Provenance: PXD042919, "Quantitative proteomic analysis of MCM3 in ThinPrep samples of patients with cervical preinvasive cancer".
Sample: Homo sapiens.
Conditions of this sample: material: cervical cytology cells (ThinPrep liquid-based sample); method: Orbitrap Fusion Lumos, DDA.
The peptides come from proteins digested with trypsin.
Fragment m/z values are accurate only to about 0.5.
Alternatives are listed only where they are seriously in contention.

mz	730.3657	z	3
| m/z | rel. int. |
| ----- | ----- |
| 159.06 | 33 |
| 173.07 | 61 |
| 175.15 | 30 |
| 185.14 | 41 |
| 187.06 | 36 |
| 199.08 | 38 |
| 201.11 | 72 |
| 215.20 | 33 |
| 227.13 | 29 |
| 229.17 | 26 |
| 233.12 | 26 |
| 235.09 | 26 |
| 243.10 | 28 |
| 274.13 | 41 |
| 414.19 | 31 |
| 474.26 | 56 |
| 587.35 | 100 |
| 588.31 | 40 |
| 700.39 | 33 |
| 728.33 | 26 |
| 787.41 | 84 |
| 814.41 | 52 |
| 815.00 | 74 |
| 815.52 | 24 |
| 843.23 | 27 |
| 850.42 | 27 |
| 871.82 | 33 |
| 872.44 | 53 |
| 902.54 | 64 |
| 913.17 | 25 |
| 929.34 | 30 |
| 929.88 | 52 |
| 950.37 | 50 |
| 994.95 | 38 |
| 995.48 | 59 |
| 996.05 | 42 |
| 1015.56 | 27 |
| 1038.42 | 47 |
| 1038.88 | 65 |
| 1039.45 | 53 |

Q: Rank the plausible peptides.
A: LSMDNNRDLDLDSIIAEVR
Confidence: 99%

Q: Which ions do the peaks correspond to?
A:
m/z 175.15: y1 +R
m/z 274.13: y2 +V
m/z 474.26: y4 +AE
m/z 587.35: y5 +I
m/z 700.39: y6 +I
m/z 787.41: y7 +S
m/z 902.54: y8 +D
m/z 1015.56: y9 +L
m/z 815.00: y14^2
m/z 872.44: y15^2 +N
m/z 929.88: y16^2 +D
m/z 995.48: y17^2 +M
m/z 1038.88: y18^2 +S
m/z 201.11: b2 +LS
m/z 173.07: a2
m/z 588.31: y5 13C

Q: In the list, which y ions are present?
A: y1, y2, y4, y5, y6, y7, y8, y9, y14, y15, y16, y17 and y18.